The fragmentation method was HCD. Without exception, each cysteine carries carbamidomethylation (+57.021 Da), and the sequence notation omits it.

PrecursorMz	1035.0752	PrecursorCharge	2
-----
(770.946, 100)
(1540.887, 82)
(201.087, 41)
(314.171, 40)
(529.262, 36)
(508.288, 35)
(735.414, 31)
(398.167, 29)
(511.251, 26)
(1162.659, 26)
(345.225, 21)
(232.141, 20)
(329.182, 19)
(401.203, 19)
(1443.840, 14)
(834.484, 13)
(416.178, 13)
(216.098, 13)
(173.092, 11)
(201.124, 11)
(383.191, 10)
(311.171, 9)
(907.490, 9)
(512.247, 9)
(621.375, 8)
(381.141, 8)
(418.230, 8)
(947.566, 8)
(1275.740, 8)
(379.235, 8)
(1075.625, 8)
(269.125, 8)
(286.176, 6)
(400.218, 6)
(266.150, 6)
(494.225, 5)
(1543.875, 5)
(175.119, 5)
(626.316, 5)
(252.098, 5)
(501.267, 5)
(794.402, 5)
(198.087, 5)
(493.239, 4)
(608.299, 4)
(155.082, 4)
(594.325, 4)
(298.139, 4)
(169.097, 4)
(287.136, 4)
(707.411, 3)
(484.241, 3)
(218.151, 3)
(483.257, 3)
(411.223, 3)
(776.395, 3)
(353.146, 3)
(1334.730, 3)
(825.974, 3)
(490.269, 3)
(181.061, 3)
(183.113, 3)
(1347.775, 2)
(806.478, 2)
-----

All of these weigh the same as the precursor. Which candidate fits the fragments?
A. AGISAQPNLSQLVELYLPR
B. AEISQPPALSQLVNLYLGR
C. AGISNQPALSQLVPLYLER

AEISQPPALSQLVNLYLGR, option B. Matched b and y ions: 3 for A, 22 for B and 2 for C.

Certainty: secure, 99%
Explained peaks:
int. PA: 169.097
a2: 173.092
y1: 175.119
int. IS-18: 183.113
int. SQ-18: 198.087
b2: 201.087
int. IS: 201.124
int. SQ: 216.098
y2: 232.141
int. PPA: 266.150
a3: 286.176
int. ISQ-18: 311.171
b3: 314.171
int. ISQ: 329.182
y3: 345.225
int. PPAL: 379.235
b4-18: 383.191
int. ALSQ: 400.218
b4: 401.203
int. VNLY: 490.269
a5: 501.267
y4: 508.288
b5-18: 511.251
b5: 529.262
int. PPALSQ: 594.325
b6-18: 608.299
y5: 621.375
b6: 626.316
y6: 735.414
y14^2+: 770.946
b8-18: 776.395
b8: 794.402
y15-18^2+: 825.974
y7: 834.484
b9: 907.490
y8: 947.566
y9: 1075.625
y10: 1162.659
y11: 1275.740
b13: 1334.730
y13: 1443.840
y14: 1540.887